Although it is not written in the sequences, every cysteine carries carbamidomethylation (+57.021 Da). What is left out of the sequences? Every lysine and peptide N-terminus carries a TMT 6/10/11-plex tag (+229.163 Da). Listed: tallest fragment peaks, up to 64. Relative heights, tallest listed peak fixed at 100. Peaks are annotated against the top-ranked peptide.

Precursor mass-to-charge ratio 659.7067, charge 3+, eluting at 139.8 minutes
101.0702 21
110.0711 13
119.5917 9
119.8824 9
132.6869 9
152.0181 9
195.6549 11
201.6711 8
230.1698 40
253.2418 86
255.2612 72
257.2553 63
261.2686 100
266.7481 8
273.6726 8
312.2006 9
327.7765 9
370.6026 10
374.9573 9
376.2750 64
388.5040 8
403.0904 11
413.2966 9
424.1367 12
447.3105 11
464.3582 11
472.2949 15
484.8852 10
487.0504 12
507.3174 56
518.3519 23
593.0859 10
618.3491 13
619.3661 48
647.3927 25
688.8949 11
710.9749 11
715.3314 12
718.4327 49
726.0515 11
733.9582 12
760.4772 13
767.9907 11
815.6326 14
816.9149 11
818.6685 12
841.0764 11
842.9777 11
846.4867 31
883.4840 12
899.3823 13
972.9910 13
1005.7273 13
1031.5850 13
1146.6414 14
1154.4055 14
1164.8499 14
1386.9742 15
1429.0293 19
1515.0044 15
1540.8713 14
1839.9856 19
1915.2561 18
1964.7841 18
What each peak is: [(101.07, "imm(Q)"), (230.17, "whole tag"), (376.28, "y(1)"), (447.31, "y(2)"), (472.29, "b(2)"), (518.35, "y(3)"), (619.37, "b(3)"), (647.39, "y(4)"), (718.43, "b(4)"), (760.48, "y(5)"), (846.49, "b(5)")]
Top hit: ELFVQENQLEAAK (confidence 99%)
PTMs: only the fixed ones | Chemical formula: C83[13C]8H147N19[15N]2O27 | Neutral mass: 1976.098 Da | Order taken from the database: E1-L2, E6-Q8

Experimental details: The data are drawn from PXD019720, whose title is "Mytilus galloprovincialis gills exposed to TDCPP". The material is from Mytilus galloprovincialis. The sample: run type: fraction series; material: gills; mixed conditions: control, solvent control (acetone) and TDCPP 10 µg/L at 7 and 28 days; extract: high pH reversed-phase peptide fraction; fraction: fraction 4. Cleavage enzyme: trypsin. The mass spectrometer was LTQ Orbitrap Elite.